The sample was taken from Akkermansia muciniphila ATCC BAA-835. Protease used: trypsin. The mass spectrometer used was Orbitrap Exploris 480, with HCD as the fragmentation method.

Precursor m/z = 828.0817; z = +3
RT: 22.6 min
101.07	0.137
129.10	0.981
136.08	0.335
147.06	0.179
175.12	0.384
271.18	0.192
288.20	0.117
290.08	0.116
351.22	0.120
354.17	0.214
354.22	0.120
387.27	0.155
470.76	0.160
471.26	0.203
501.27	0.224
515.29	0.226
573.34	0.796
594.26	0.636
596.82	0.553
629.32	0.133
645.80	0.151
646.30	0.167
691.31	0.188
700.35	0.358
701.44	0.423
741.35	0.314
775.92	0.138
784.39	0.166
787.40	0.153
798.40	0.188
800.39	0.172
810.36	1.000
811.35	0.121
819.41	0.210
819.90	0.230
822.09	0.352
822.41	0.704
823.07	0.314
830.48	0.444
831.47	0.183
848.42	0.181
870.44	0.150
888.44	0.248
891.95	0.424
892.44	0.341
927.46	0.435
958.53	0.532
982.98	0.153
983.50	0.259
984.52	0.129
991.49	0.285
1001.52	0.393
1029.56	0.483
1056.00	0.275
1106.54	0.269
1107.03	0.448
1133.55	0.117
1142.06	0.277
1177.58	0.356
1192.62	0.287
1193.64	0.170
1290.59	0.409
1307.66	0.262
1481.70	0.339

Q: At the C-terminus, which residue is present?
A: R, that is, arginine.

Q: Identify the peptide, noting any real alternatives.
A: KAATEQASTIC[+71.0371]DYAQEKGEVIR
ID confidence: 90%

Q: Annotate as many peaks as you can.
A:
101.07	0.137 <Imm-Q>
129.10	0.981 <?>
136.08	0.335 <Imm-Y>
147.06	0.179 <?>
175.12	0.384 <y1>
271.18	0.192 <b3>
288.20	0.117 <y2>
290.08	0.116 <int(C[+71.0371]D)>
351.22	0.120 <y6^2>
354.17	0.214 <?>
354.22	0.120 <b4-H2O>
387.27	0.155 <y3>
470.76	0.160 <y8-H2O^2>
471.26	0.203 <y8-NH3^2>
501.27	0.224 <b5>
515.29	0.226 <y9^2>
573.34	0.796 <y5>
594.26	0.636 <?>
596.82	0.553 <y10^2>
629.32	0.133 <b6>
645.80	0.151 <b12^2>
646.30	0.167 <b12^2 isotope>
691.31	0.188 <?>
700.35	0.358 <b7>
701.44	0.423 <y6>
741.35	0.314 <y12^2>
775.92	0.138 <?>
784.39	0.166 <?>
787.40	0.153 <b8>
798.40	0.188 <?>
800.39	0.172 <?>
810.36	1.000 <?>
811.35	0.121 <?>
819.41	0.210 <?>
819.90	0.230 <?>
822.09	0.352 <prec-H2O^3>
822.41	0.704 <prec-NH3^3>
823.07	0.314 <?>
830.48	0.444 <y7>
831.47	0.183 <?>
848.42	0.181 <y14^2>
870.44	0.150 <b9-H2O>
888.44	0.248 <b9>
891.95	0.424 <y15^2>
892.44	0.341 <?>
927.46	0.435 <y16^2>
958.53	0.532 <y8>
982.98	0.153 <y17-NH3^2>
983.50	0.259 <b10-H2O>
984.52	0.129 <?>
991.49	0.285 <y17^2>
1001.52	0.393 <b10>
1029.56	0.483 <y9>
1056.00	0.275 <y18^2>
1106.54	0.269 <y19^2>
1107.03	0.448 <?>
1133.55	0.117 <y20-NH3^2>
1142.06	0.277 <y20^2>
1177.58	0.356 <y21^2>
1192.62	0.287 <y10>
1193.64	0.170 <?>
1290.59	0.409 <b12>
1307.66	0.262 <y11>
1481.70	0.339 <y12>